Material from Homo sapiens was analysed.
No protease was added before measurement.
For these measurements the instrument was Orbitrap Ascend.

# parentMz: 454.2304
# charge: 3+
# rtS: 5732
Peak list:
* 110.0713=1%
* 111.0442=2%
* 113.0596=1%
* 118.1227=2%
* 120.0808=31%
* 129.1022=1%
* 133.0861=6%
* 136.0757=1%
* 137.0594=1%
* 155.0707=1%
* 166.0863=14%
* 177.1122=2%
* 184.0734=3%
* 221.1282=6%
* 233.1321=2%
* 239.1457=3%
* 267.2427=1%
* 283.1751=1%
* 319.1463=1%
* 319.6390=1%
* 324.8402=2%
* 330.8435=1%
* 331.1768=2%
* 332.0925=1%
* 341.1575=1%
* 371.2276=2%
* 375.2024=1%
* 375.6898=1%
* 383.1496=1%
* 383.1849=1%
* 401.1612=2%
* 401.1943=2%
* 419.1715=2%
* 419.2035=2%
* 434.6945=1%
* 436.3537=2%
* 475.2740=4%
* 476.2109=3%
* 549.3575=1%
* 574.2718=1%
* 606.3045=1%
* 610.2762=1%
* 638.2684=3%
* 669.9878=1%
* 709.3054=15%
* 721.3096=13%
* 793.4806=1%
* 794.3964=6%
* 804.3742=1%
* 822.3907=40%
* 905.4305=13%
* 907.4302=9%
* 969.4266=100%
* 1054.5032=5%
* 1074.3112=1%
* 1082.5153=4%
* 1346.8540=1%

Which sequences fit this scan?
TFHDHALM[+15.9949]IIF
Reliability: high, 99%
Also possible: none

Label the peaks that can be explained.
969.4266: b8, 822.3907: b7, 120.0808: imm F, 709.3054: b6, 166.0863: y1, 905.4305: b8-CH4SO, 221.1282: a2, 794.3964: a7, 1082.5153: b9, 476.2109: b8-H2O 2+, 638.2684: b5, 804.3742: b7-H2O, 319.6390: b5 2+, 110.0713: imm H, 610.2762: a5

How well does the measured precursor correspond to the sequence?
m/z (calc) = 454.2288; error = +3.5 ppm.